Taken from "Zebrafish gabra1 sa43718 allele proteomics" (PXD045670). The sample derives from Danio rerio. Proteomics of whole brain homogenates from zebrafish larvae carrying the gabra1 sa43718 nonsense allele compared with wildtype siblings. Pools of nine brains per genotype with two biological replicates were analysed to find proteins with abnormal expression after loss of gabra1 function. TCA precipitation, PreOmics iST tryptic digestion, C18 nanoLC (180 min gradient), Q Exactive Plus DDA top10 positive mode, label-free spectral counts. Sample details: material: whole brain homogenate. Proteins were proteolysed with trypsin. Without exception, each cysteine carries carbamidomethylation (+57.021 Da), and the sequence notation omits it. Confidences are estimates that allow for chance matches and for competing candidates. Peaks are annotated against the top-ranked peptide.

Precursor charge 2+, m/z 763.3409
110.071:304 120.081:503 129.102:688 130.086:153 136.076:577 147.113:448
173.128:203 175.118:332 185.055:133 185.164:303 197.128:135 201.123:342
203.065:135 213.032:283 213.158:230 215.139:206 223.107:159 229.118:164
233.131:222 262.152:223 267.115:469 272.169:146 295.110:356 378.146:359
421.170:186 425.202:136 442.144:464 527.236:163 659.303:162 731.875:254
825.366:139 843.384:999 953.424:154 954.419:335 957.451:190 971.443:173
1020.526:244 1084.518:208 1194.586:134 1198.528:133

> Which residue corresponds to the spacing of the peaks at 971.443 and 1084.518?
The spacing comes out at 113.075. That corresponds to leucine or isoleucine (L/I), residue mass 113.084.

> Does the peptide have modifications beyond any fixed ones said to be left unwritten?
Modified: yes (oxidation on M1 and oxidation on M3).

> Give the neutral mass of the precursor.
Multiplying (m/z − 1.00728) by 2 gives a neutral mass of 1524.667 Da.

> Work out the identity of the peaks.
147.113 → y1 +K
425.202 → y3 +YD
659.303 → y5 +SF
843.384 → y7 +PS
971.443 → y8 +Q
1084.518 → y9 +I
295.110 → b2 +M[Oxidation]F
442.144 → b3 +M[Oxidation]
129.102 → y1-H2O
130.086 → y1-NH3
825.366 → y7-H2O
953.424 → y8-H2O
378.146 → b3-CH4SO
267.115 → a2
120.081 → F immonium
136.076 → Y immonium

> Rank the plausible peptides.
M[Oxidation]FM[Oxidation]IQPSSFYDK [very high]